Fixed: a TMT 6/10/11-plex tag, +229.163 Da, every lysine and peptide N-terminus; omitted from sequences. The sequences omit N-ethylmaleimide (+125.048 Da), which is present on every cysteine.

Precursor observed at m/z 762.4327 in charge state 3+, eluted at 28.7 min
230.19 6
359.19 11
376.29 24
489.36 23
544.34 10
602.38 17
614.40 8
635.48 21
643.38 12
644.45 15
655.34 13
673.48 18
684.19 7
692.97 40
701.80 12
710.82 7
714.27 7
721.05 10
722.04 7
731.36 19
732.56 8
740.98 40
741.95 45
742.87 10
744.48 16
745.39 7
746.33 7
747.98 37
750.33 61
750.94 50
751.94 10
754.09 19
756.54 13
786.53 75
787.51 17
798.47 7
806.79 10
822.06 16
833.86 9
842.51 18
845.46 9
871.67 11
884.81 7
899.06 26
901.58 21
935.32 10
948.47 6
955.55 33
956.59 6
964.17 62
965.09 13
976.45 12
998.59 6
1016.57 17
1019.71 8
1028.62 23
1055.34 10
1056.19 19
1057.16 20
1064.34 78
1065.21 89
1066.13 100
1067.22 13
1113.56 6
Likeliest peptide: EGQVTTMHRDDLALLK
How sure: 99%
Mods: only the fixed ones; Chemical formula: C93[13C]8H171N25[15N]2O30S; Cleavages seen: 14 of 15; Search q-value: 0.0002; Order not fixed by the main ion series: G2-Q3
Peak labels:
359.19: b1
376.29: y1
489.36: y2
544.34: b3
602.38: y3
635.48: b9^2
643.38: b4
655.34: y9^2
673.48: y4
692.97: b10^2
721.05: y10^2
744.48: b5
745.39: b5+i
750.33: b11^2
756.54: p-H2O^3
786.53: y5
787.51: y5+i
806.79: b12^2
822.06: y12^2
842.51: b13^2
845.46: b6
871.67: y13^2
899.06: b14^2
901.58: y6
948.47: a7
955.55: b15^2
964.17: y15^2
976.45: b7
998.59: y7-H2O
1016.57: y7
1113.56: b8

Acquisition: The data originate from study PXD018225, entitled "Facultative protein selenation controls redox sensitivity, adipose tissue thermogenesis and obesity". The sample was sourced from Mus musculus. Proteolytic enzyme: trypsin. Acquired on LTQ Orbitrap Velos with CID. Low-resolution MS/MS; allow 0.5 m/z on fragment masses.